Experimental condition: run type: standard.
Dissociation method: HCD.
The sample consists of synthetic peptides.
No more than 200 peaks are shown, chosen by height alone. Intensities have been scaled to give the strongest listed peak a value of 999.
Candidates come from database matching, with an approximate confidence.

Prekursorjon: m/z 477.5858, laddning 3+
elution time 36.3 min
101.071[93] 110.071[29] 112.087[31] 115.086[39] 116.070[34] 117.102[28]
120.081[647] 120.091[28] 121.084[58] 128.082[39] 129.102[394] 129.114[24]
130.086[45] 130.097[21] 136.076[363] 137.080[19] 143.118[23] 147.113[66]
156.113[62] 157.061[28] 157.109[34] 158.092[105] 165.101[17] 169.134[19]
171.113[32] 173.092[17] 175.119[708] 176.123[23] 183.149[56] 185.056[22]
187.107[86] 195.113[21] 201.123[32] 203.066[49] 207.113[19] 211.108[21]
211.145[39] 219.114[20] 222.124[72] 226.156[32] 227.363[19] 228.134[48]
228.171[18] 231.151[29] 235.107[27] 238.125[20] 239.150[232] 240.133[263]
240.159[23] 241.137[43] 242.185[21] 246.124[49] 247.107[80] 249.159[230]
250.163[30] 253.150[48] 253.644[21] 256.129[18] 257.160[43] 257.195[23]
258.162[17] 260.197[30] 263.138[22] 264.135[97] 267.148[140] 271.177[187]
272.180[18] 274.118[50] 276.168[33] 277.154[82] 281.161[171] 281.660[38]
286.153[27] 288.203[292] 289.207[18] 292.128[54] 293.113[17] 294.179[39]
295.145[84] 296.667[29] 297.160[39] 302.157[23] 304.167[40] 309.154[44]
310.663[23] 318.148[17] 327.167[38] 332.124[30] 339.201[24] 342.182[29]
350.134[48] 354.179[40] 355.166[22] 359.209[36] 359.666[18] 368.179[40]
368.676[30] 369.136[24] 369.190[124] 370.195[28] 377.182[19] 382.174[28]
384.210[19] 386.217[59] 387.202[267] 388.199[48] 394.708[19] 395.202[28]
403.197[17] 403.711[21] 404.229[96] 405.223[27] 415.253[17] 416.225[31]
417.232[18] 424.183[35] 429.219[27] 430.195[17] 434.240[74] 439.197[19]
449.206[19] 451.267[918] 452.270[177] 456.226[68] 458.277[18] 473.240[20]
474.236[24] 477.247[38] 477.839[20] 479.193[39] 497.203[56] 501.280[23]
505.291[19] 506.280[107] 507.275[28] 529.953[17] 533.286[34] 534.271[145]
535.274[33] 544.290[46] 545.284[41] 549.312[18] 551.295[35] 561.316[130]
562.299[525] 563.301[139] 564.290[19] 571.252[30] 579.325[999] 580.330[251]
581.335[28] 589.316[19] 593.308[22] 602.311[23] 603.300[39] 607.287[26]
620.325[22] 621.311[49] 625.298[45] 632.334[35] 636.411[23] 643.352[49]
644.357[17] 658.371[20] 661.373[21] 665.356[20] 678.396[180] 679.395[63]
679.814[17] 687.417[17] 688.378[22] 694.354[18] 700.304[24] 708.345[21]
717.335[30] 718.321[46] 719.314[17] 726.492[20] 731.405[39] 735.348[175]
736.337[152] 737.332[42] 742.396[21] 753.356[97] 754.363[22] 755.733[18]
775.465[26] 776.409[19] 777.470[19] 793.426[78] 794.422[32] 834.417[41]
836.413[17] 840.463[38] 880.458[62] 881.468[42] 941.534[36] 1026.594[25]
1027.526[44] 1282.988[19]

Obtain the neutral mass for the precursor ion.
Subtract 1.00728 from the m/z and multiply the result by 3: 1429.736 Da.

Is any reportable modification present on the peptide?
No modifications to list.

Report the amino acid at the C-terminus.
Arginine [R].

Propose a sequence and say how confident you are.
1) QKFFSDVQYLR, 99%

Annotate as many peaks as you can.
579.325 y(4), 451.267 y(3), 175.119 y(1), 120.081 b(2)-18(2+), 562.299 y(4)-17, 136.076 immonium Y, 288.203 y(2), 387.202 b(3)-17, 240.133 b(2)-17, 580.330 y(4) 13C, 239.150 b(2)-18, 249.159 int YL-28, 271.177 y(2)-17, 678.396 y(5), 452.270 y(3) 13C, 735.348 b(6)-18, 736.337 b(6)-17, 534.271 b(4)-17, 267.148 b(4)-18(2+), 563.301 y(4)-17 13C, 561.316 y(4)-18, 158.092 y(1)-17, 753.356 b(6), 264.135 int QY-28, 404.229 b(3), 101.071 a(1), 295.145 int FF, 277.154 int YL, 793.426 y(6), 434.240 y(3)-17, 679.395 y(5) 13C, 880.458 y(7), 386.217 b(3)-18, 497.203 int FFSD, 292.128 int QY, 203.066 int SD, 621.311 b(5)-17, 350.134 int FSD, 228.134 int VQ, 1027.526 y(8), 241.137 b(2)-17 13C, 257.160 b(2), 881.468 y(7) 13C, 834.417 b(7)-18, 368.179 b(6)-18(2+), 551.295 b(4), 533.286 b(4)-18, 157.109 y(1)-18, 276.168 int KF, 535.274 b(4)-17 13C, 112.087 immonium R-17, 332.124 int FSD-18, 250.163 int YL-28 13C, 581.335 y(4) 13C2, 382.174 int FFS, 235.107 int FS, 129.114 immonium R, 176.123 y(1) 13C, 310.663 b(5)-18(2+), 754.363 b(6) 13C, 620.325 b(5)-18, 185.056 int SD-18, 661.373 y(5)-17, 449.206 int FSDV, 207.113 int FS-28, 377.182 b(6)(2+), 137.080 immonium Y 13C, 272.180 y(2)-17 13C, 289.207 y(2) 13C, 430.195 int SDVQ, 258.162 b(2) 13C

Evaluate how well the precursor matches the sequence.
The error is +0.1 ppm, given a calculated m/z of 477.5857.

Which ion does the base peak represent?
What appears at m/z 579.325 is y(4), namely the last 4 residues (QYLR), charge 1+.